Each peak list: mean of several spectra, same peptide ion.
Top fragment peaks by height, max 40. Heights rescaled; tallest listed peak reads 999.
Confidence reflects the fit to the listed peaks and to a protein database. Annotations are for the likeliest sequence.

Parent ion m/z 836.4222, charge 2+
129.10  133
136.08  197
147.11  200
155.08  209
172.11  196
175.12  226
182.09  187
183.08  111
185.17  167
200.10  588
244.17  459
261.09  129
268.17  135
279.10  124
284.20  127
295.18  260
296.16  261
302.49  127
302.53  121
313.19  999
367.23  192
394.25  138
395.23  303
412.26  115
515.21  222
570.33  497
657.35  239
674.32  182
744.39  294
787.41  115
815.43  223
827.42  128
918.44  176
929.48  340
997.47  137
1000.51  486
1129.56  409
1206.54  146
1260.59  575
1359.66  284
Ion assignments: y1 at 147.11; y2 at 244.17; y6 at 570.33; y7 at 657.35; y8 at 744.39; y9 at 815.43; y10 at 929.48; y11 at 1000.51; y12 at 1129.56; y13 at 1260.59; y14 at 1359.66; b2 at 200.10; b3 at 313.19; b4 at 412.26; y1-H2O at 129.10; b2-H2O at 182.09; b2-NH3 at 183.08; b3-H2O at 295.18; b3-NH3 at 296.16; b4-H2O at 394.25; b4-NH3 at 395.23; a2 at 172.11; precursor-H2O^2 at 827.42; internal ME at 261.09; internal AIV at 284.20
Rank 1: QAIVMEANASSPTGAPK
Chance of being right: 0.99
Molecular formula: C70H118N20O25S
Bonds covered: 12 of 16
Order not shown by the fragments: Q1-A2, P12-A15

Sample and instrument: Source organism: Escherichia coli. Fragmentation technique: HCD.